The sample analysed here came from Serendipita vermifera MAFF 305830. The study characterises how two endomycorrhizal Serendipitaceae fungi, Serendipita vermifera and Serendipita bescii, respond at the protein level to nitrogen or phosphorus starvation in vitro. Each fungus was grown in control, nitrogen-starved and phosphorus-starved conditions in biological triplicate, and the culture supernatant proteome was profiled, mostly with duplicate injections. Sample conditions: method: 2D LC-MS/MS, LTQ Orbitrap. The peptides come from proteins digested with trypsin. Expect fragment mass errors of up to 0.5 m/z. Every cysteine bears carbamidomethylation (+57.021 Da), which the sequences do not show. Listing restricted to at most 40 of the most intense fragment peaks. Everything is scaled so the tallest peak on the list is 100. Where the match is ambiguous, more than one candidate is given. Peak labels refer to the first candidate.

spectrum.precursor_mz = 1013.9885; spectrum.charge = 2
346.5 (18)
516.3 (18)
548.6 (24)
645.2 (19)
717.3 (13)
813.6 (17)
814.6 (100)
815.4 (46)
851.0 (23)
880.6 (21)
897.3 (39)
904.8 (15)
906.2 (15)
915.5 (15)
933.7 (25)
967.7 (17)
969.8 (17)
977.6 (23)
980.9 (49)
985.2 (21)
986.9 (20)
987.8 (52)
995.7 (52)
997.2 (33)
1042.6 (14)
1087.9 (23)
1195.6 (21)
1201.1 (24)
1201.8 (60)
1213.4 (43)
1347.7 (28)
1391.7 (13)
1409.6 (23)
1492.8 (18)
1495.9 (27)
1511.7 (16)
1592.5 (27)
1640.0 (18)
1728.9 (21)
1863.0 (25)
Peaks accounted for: 516.3 -> b5; 717.3 -> y7; 814.6 -> y8; 815.4 -> y8 13C; 906.2 -> y17-H2O²⁺; 986.9 -> y10; 1087.9 -> y11; 1195.6 -> b11-H2O; 1201.8 -> y12; 1213.4 -> b11; 1347.7 -> y13-NH3; 1391.7 -> b13-H2O; 1409.6 -> b13; 1511.7 -> y14; 1863.0 -> b18-H2O
Best candidate: TPTSEFYNTGDPVAQ[Deamidated]SIAK 0.80; or something else 0.20